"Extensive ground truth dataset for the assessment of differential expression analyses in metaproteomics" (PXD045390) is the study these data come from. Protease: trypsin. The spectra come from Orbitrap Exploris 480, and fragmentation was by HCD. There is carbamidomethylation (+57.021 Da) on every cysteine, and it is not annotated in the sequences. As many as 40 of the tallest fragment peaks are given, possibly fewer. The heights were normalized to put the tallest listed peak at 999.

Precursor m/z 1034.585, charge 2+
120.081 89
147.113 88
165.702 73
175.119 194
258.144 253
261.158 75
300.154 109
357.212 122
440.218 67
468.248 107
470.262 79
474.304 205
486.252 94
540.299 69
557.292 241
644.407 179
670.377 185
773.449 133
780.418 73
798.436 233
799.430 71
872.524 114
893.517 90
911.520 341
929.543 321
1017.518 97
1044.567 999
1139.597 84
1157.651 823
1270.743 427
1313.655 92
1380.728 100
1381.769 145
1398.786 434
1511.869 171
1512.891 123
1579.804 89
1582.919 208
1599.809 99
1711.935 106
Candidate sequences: {"SGLVEALQLLN[Deamidated]GVEGISIVR": "99%"}
PTMs: deamidation on N11; Molecular formula: C91H158N24O30; Theoretical neutral mass: 2067.1576 Da; Backbone bonds with an ion: 14 of 19
Ion assignments:
120.081 89 n/a
147.113 88 n/a
165.702 73 n/a
175.119 194 y1
258.144 253 b3
261.158 75 n/a
300.154 109 internal-VEA
357.212 122 b4
440.218 67 n/a
468.248 107 b5-H2O
470.262 79 internal-QLLN[Deamidated]
474.304 205 y4
486.252 94 b5
540.299 69 n/a
557.292 241 b6
644.407 179 y6
670.377 185 b7
773.449 133 y7
780.418 73 b8-H2O
798.436 233 b8
799.430 71 n/a
872.524 114 y8
893.517 90 b9-H2O
911.520 341 b9
929.543 321 y9
1017.518 97 n/a
1044.567 999 y10
1139.597 84 n/a
1157.651 823 y11
1270.743 427 y12
1313.655 92 n/a
1380.728 100 n/a
1381.769 145 y13-NH3
1398.786 434 y13
1511.869 171 y14
1512.891 123 n/a
1579.804 89 n/a
1582.919 208 y15
1599.809 99 n/a
1711.935 106 y16